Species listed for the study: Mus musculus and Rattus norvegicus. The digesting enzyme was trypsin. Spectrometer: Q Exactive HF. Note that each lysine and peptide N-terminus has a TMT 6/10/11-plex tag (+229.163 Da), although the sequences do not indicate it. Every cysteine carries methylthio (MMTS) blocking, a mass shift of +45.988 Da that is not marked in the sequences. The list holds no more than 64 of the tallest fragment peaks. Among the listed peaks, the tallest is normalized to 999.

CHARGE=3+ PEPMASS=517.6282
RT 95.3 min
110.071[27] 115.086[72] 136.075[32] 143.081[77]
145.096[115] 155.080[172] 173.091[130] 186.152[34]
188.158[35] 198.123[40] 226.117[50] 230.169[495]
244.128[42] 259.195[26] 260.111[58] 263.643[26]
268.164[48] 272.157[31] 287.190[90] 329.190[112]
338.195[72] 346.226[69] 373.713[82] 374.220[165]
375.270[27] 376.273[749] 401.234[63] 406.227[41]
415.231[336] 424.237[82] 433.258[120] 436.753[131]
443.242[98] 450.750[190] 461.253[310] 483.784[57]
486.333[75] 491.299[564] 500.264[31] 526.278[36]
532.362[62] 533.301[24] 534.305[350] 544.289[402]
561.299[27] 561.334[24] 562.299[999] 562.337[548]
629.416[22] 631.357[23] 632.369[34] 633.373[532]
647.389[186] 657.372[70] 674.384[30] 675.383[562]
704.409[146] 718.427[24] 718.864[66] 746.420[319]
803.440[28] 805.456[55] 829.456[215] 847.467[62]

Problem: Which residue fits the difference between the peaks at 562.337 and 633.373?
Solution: Observed difference: 71.036. Matching residue: alanine (A). Residue mass: 71.037.

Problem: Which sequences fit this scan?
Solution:
1. GSSTIATAAADK 99%

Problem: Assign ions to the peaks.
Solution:
376.273: y1
491.299: y2
562.337: y3
633.373: y4
704.409: y5
805.456: y6
287.190: b1
374.220: b2
461.253: b3
562.299: b4
675.383: b5
746.420: b6
847.467: b7
443.242: b3-H2O
544.289: b4-H2O
657.372: b5-H2O
829.456: b7-H2O
259.195: a1
346.226: a2
433.258: a3
534.305: a4
647.389: a5
718.427: a6
115.086: internal-AA-CO
143.081: internal-AA
145.096: internal-AT-CO
155.080: internal-AT-H2O
173.091: internal-AT
226.117: internal-ATA-H2O
244.128: internal-ATA
230.169: whole tag

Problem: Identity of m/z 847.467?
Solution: The signal at m/z 847.467 corresponds to b7, namely the first 7 residues (GSSTIAT), charge 1+.

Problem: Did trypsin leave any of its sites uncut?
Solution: No missed cleavages.

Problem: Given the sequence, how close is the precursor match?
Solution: From the calculated m/z, 517.6312, an error of -5.8 ppm follows.

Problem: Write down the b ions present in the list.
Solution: b1, b2, b3, b4, b5, b6 and b7.